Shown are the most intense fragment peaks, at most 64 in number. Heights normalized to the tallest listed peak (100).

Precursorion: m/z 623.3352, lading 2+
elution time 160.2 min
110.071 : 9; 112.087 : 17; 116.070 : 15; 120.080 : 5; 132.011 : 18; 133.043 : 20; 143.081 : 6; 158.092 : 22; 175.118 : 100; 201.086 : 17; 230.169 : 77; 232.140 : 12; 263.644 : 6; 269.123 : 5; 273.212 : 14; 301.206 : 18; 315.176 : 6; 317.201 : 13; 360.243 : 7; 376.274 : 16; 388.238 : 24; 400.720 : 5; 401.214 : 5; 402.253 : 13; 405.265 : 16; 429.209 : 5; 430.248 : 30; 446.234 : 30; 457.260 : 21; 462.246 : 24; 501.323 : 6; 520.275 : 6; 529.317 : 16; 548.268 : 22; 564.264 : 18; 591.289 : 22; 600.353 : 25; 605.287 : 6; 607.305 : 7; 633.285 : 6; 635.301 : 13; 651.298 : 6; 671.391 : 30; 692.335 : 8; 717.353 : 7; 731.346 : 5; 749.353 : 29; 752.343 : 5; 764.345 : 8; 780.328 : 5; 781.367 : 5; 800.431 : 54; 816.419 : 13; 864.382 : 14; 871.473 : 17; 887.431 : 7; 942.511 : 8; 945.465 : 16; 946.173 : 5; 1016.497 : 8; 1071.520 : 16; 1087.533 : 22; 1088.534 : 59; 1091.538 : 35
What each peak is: 175.118: y1 +R; 446.234: y4 +AAE; 717.353: y7 +AAE; 816.419: y8 +V; 945.465: y9 +E; 301.206: b1 +(tmt)-A; 430.248: b2 +E; 529.317: b3 +V; 600.353: b4 +A; 671.391: b5 +A; 800.431: b6 +E; 871.473: b7 +A; 942.511: b8 +A; 158.092: y1-NH3; 429.209: y4-NH3; 273.212: a1; 402.253: a2; 501.323: a3; 112.087: Imm-R-NH3; 230.169: intact tag
Peptide candidates:
* (tmt)-AEVAAEAAER - high, 99%
Modifications: a TMT 6/10/11-plex tag on the N-terminus
Theoretical neutral mass: 1244.6564 Da
Bond coverage: 9 of 9
Observed mass: 1244.656 Da

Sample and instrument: Sample from Chlamydomonas reinhardtii. Flagella proteins separated by SDS-PAGE, in-gel trypsin digestion, TMT 6-plex labelling, high-pH reversed-phase fractionation (8 fractions) or Fe-NTA phosphopeptide enrichment; nanoLC C18 on Q Exactive Plus or Orbitrap Fusion. Conditions of this sample: method: TMT 6-plex, Q Exactive Plus. The proteins underwent trypsin digestion. MS/MS fragmentation: HCD.